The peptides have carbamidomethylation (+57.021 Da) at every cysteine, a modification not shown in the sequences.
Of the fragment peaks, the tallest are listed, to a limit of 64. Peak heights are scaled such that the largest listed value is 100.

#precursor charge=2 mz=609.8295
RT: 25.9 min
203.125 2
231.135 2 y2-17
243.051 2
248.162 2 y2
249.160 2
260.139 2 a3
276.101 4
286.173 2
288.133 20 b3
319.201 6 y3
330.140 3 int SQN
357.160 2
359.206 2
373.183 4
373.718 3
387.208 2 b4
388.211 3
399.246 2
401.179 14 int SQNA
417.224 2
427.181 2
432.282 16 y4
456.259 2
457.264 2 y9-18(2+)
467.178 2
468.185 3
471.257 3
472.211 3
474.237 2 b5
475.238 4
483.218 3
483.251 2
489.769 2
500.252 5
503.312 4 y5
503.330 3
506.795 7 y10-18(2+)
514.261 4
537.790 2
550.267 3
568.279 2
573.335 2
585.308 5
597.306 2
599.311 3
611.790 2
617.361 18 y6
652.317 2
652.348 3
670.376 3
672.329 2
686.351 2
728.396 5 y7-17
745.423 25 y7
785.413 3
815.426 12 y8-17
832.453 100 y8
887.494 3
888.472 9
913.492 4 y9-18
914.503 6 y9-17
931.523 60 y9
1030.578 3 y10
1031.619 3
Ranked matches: {"GMVVSQNAIATK": "99%"}
Mods: none
Chemical formula: C51H91N15O17S
Calculated mass: 1217.6438 Da
Mass error: +0.5 ppm
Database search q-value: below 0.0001
Protein: Glutathione hydrolase proenzyme (CCNA_01035, A0A0H3C5B7)
Taxon: Caulobacter vibrioides
Precursor neutral mass: 1217.644 Da

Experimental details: Biological source: Caulobacter vibrioides NA1000. Peptides were produced with trypsin as the protease. Instrument for these spectra: timsTOF Pro.